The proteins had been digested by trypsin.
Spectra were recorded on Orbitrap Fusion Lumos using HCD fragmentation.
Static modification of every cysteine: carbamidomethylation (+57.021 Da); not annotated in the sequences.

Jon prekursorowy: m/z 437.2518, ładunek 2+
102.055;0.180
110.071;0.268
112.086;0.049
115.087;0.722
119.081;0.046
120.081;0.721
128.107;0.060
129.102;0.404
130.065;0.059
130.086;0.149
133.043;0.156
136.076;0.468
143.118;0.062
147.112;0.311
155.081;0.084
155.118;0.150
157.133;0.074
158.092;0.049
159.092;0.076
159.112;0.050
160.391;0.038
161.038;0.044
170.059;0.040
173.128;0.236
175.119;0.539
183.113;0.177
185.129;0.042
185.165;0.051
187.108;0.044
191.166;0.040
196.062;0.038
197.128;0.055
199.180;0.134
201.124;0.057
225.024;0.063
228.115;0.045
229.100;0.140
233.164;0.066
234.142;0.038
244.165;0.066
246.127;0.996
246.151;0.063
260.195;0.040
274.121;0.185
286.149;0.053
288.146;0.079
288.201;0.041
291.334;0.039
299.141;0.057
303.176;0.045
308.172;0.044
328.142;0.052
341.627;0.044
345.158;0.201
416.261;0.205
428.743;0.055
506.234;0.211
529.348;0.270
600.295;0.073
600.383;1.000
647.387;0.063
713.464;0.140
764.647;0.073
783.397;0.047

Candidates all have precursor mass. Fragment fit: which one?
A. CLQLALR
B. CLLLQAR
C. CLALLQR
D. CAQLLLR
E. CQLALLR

C
The b and y ions that match come to 5 for A, 5 for B, 8 for C, 3 for D and 3 for E.

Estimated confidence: 99%
Peak identities:
mz,ion
175.12,y1
303.18,y2
416.26,y3
529.35,y4
600.38,y5
713.46,y6
274.12,b2
345.16,b3
158.09,y1-NH3
286.15,y2-NH3
133.04,a1
246.13,a2
428.74,precursor-NH3++
112.09,immonium R-NH3